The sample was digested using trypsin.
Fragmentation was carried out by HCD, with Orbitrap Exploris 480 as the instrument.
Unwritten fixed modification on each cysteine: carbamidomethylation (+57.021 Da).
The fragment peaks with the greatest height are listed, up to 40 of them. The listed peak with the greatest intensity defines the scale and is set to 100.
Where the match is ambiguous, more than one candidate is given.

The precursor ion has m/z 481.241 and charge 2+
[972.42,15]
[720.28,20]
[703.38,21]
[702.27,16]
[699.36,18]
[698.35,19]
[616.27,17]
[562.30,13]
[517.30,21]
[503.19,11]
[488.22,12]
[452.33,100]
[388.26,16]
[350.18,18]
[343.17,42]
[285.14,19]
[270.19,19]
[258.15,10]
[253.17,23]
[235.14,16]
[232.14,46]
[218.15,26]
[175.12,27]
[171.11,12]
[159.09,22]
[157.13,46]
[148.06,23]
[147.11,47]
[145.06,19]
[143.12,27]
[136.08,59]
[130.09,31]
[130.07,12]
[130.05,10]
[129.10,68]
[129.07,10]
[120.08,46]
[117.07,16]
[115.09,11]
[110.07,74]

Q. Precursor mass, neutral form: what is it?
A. 960.467 Da, where the mass equals 2 times (m/z − 1.00728).

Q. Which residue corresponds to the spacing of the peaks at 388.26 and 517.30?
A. It works out to 129.04, which fits glutamate (E) (residue mass 129.04).

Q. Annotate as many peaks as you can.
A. y1+ +K (147.11), y2+ +A (218.15), y4+ +AV (388.26), y5+ +E (517.30), y6+ +W (703.38), b2+ +SG (145.06), y1-H2O+ (129.10), y1-NH3+ (130.09), a2+ (117.07), imm. W (159.09)

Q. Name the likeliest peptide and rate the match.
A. SGNWEAVAK [99%]

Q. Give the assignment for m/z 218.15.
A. m/z 218.15: y2+, the last 2 residues (AK), charge 1+.

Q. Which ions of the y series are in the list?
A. y1, y2, y4, y5 and y6.

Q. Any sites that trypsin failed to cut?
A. It has none.